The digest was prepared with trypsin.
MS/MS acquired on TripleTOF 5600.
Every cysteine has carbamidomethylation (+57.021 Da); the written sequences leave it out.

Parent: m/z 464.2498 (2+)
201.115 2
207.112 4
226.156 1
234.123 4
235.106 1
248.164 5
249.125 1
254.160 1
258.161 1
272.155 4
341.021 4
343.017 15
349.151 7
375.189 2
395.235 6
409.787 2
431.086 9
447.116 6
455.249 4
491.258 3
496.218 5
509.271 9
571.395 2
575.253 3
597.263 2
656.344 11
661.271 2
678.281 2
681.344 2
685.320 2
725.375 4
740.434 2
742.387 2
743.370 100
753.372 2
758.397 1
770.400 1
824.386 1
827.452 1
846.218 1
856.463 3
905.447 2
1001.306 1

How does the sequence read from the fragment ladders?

The neutral mass calculated from the precursor m/z 464.2498 and charge 2+ is 926.485 Da.

In the y series, reading runs from the C-terminus and begins at water plus a proton (19.018):
y2 248.164: +229.146 = a gap, perhaps K + T
y3 395.235: +147.071 = F
y4 509.271: +114.036 = N
y5 656.344: +147.073 = F
y6 743.370: +87.026 = S
y7 856.463: +113.093 = L/I
Interval from the last y ion to the full peptide (MH+): 71.03 = A

Result: ALSFNF<229.146>, incomplete where a mass is shown. L = Leu or Ile.

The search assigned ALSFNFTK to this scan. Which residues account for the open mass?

229.146 Da is TK, whose residues add up to 229.143.
Whole peptide: calculated 926.486 Da, measured 926.485.

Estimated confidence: almost certain
Annotation: 248.164 y2, 249.125 int. FT, 349.151 int. SFN, 395.235 y3, 455.249 precursor-H2O 2+, 491.258 y4-H2O, 509.271 y4, 656.344 y5, 725.375 y6-H2O, 743.370 y6, 856.463 y7